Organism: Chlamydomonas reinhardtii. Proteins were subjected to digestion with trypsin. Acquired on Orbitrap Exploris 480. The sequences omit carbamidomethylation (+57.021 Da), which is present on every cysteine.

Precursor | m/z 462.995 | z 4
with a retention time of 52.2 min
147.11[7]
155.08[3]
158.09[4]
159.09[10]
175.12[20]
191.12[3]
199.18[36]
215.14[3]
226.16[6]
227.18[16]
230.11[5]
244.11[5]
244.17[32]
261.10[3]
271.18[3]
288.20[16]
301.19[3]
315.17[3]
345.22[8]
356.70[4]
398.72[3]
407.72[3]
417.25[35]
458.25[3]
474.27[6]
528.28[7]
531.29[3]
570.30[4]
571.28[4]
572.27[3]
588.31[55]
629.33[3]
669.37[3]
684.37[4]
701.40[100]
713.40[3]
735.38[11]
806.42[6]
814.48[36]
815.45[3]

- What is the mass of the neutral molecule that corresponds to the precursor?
  1847.951 Da, found by subtracting 1.00728 from the m/z and multiplying the difference by 4.

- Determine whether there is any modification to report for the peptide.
  None.

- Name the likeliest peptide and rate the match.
  TEELRGKTQAFGWTPK
Conf.: confident

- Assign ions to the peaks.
  588.31: y5 | 244.17: y2 | 735.38: y6 | 159.09: W immonium | 147.11: y1 | 528.28: internal-EELR | 226.16: y2-H2O | 806.42: y7 | 571.28: y5-NH3 | 570.30: y5-H2O | 398.72: b7-H2O++ | 458.25: b8++ | 531.29: y4 | 629.33: b5 | 407.72: b7++ | 315.17: b5++

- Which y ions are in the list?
  y1, y2, y4, y5, y6 and y7.

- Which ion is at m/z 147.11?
  m/z 147.11, ion y1, the last residue (K), charge 1+.

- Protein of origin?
  Uncharacterized protein (CHLRE_06g251150v5, A8HYP8), residues 85 to 100.

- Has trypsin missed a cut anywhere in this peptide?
  No cut occurred after R5 and K7, so the count is 2.